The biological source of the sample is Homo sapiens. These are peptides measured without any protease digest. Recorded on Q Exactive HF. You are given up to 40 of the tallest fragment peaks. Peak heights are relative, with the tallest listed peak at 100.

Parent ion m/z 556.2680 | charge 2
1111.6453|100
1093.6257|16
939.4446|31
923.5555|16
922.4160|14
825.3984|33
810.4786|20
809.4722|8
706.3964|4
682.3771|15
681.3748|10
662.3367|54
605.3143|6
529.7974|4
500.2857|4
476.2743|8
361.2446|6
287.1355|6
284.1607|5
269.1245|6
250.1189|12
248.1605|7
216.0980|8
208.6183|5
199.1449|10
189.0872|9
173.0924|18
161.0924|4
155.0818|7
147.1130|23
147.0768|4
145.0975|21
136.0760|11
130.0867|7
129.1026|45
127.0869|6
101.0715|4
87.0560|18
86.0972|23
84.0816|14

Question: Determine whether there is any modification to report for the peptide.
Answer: None.

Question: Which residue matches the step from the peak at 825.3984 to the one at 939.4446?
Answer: The residue matching the gap of 114.0462 is asparagine (N), residue mass 114.0429.

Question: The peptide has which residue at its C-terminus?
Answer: Lysine [K].

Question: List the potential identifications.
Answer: {"ATNYGEDLTK": "99%"}

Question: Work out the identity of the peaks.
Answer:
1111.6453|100 n/a
1093.6257|16 n/a
939.4446|31 y8
923.5555|16 n/a
922.4160|14 y8-NH3
825.3984|33 y7
810.4786|20 n/a
809.4722|8 n/a
706.3964|4 n/a
682.3771|15 n/a
681.3748|10 n/a
662.3367|54 y6
605.3143|6 y5
529.7974|4 n/a
500.2857|4 n/a
476.2743|8 y4
361.2446|6 y3
287.1355|6 b3
284.1607|5 n/a
269.1245|6 b3-H2O
250.1189|12 n/a
248.1605|7 y2
216.0980|8 int TN
208.6183|5 n/a
199.1449|10 n/a
189.0872|9 n/a
173.0924|18 b2
161.0924|4 n/a
155.0818|7 b2-H2O
147.1130|23 y1
147.0768|4 n/a
145.0975|21 a2
136.0760|11 imm. Y
130.0867|7 y1-NH3
129.1026|45 y1-H2O
127.0869|6 n/a
101.0715|4 n/a
87.0560|18 imm. N
86.0972|23 imm. L/I
84.0816|14 imm. K-NH3

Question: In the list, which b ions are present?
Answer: b2 and b3.

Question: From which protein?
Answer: Reticulocalbin-1 (RCN1, Q15293), residues 317 to 326.